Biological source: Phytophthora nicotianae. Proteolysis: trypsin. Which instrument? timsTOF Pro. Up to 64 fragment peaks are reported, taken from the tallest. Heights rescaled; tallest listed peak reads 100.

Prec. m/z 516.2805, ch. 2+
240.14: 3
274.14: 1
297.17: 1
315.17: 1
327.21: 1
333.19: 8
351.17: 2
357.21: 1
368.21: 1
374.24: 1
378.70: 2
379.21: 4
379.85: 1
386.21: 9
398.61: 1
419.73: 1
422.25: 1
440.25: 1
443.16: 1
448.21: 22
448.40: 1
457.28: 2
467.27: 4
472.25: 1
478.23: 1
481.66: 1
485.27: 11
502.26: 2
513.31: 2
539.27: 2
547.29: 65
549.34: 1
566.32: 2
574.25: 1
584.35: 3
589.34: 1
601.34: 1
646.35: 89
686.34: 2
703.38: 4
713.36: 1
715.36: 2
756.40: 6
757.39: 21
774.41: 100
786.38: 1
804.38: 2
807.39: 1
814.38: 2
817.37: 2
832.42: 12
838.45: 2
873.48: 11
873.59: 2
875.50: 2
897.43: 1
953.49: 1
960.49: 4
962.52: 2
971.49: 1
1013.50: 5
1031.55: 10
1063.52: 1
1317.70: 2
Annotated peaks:
333.19 y(3)
448.21 y(4)
547.29 y(5)
274.14 y(5)++
646.35 y(6)
774.41 y(7)
873.48 y(8)
386.21 b(4)
485.27 b(5)
584.35 b(6)
315.17 y(6)-NH3++
756.40 y(7)-H2O
757.39 y(7)-NH3
378.70 y(7)-H2O++
472.25 y(9)-NH3++
240.14 b(3)-H2O
467.27 b(5)-H2O
566.32 b(6)-H2O
457.28 a(5)
1031.55 parent
327.21 int VQV
Likeliest peptide: ASVQVVDGTR
Estimated probability: 99%
Modified residues: none | Calculated monoisotopic mass: 1030.5407 Da | Mass error: +5.5 ppm | Cleavages seen: 6 of 9 | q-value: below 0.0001 | Neutral mass: 1030.546 Da | Stretches of unproven order: A1-S2, G8-R10